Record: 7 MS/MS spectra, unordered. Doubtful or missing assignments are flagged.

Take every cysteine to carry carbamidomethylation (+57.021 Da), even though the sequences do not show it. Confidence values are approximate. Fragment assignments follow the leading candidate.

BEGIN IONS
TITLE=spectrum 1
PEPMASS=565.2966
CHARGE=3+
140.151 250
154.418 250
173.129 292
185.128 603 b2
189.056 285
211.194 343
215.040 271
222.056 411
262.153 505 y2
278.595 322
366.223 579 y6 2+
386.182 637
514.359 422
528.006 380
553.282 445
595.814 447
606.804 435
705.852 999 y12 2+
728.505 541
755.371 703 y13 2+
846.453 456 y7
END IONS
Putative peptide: IAVAQYSDDVK(+14.02)VESR (confidence 25%) or IAVAQYSDDVKVE(+14.02)SR (confidence 10%)

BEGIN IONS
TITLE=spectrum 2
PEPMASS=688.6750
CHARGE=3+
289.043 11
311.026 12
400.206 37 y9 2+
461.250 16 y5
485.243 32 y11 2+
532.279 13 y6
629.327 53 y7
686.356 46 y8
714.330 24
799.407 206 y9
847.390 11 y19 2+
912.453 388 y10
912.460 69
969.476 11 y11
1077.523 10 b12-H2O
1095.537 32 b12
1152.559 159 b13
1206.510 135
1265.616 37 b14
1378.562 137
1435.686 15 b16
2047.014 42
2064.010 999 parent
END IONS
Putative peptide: GKKGP(+15.99)P(+15.99)GPP(+15.99)GSSGP(+15.99)P(+15.99)GPAGATGR (confidence 20%) or GKKGPP(+15.99)GP(+15.99)P(+15.99)GSSGP(+15.99)P(+15.99)GPAGATGR (confidence 20%)

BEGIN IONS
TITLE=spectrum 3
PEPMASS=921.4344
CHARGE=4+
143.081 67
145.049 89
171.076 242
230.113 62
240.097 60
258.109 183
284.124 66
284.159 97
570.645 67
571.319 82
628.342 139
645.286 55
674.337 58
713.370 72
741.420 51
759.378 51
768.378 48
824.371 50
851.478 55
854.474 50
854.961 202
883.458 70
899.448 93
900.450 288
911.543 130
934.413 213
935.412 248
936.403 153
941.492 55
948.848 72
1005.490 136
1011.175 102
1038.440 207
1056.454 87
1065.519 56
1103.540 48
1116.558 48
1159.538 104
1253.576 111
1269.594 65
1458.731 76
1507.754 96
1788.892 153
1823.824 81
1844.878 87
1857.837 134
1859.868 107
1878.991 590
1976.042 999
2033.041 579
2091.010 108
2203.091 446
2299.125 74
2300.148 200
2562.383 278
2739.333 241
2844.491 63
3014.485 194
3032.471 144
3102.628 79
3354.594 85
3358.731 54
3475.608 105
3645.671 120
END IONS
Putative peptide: unidentified

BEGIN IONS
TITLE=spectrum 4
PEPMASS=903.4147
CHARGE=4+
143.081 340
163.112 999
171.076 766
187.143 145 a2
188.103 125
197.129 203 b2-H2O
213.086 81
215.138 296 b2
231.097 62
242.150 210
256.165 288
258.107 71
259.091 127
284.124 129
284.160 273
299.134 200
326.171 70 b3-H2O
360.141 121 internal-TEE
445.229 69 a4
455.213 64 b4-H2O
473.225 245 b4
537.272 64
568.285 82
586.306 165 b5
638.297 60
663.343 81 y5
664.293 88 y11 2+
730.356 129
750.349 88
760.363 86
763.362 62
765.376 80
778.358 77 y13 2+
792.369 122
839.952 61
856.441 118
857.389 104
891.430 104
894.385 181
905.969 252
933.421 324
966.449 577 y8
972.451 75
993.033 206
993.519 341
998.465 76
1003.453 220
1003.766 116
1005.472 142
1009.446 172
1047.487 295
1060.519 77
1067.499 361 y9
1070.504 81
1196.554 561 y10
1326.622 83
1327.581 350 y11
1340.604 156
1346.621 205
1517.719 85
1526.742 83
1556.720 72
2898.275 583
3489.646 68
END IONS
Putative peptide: LTEELQTVEN(+0.98)GYHDNPTLEVMETSSEMQEKK (confidence 70%) or LTEELQTVENGYHDN(+0.98)PTLEVMETSSEMQEKK (confidence 15%)
From protein: Podocalyxin (PODXL, O00592)

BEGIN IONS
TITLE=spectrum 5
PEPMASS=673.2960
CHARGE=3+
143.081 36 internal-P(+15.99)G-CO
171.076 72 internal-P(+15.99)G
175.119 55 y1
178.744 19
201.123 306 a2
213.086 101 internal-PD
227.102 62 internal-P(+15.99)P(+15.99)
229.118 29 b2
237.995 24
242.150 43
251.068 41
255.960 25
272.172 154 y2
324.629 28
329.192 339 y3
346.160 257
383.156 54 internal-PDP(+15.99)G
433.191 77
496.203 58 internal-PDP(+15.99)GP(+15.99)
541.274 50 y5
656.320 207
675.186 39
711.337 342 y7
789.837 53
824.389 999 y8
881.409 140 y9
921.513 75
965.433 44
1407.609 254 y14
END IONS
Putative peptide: DIPDP(+15.99)GP(+15.99)P(+15.99)GDQGP(+15.99)P(+15.99)GPDGPR (confidence 25%) or DIP(+15.99)DP(+15.99)GPP(+15.99)GDQGP(+15.99)P(+15.99)GPDGPR (confidence 10%)

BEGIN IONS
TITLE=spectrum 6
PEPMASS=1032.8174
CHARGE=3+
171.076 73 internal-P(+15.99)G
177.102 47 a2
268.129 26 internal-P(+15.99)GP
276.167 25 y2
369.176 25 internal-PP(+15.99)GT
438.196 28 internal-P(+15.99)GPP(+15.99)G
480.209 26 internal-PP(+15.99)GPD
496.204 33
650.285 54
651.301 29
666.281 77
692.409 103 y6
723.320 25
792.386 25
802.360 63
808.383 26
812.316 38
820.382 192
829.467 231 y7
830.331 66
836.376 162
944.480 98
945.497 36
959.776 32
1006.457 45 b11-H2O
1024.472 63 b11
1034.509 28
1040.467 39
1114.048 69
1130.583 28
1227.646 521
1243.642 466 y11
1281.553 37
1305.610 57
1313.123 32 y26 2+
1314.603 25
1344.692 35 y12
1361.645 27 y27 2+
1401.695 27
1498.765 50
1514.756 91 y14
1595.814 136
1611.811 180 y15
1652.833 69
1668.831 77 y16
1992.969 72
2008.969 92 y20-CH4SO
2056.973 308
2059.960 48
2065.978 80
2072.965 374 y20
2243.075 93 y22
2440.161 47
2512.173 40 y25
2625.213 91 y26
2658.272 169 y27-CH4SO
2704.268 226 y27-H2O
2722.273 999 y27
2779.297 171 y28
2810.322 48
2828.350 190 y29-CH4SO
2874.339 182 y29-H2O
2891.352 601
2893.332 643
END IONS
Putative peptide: GFP(+15.99)GPP(+15.99)GPDGLP(+15.99)GSM(+15.99)GPP(+15.99)GTP(+15.99)SVDHGFLVTR (confidence 65%)

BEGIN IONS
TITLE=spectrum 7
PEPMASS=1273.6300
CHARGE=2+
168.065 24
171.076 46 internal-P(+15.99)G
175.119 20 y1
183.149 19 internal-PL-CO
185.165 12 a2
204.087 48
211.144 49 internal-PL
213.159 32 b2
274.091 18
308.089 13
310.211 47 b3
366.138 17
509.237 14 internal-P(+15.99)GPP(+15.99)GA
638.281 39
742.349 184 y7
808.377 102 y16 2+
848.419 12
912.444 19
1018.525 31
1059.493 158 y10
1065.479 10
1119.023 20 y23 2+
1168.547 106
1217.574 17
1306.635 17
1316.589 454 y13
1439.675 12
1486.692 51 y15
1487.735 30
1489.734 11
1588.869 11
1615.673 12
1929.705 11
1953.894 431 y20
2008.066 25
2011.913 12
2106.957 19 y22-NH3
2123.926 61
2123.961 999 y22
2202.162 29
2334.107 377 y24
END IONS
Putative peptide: IVPLP(+15.99)GPP(+15.99)GAEGLP(+15.99)GSP(+15.99)GFP(+15.99)GPQGDR (confidence 35%)

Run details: This one is from Homo sapiens. FFPE kidney sections on PEN slides, deparaffinized; glomeruli laser-microdissected; proteins extracted by heating at 98°C in Tris/zwittergent, reduced with TCEP, alkylated with iodoacetamide, digested with trypsin/LysC; label-free LC-MS/MS on Q Exactive. Digested with trypsin. Run on Q Exactive.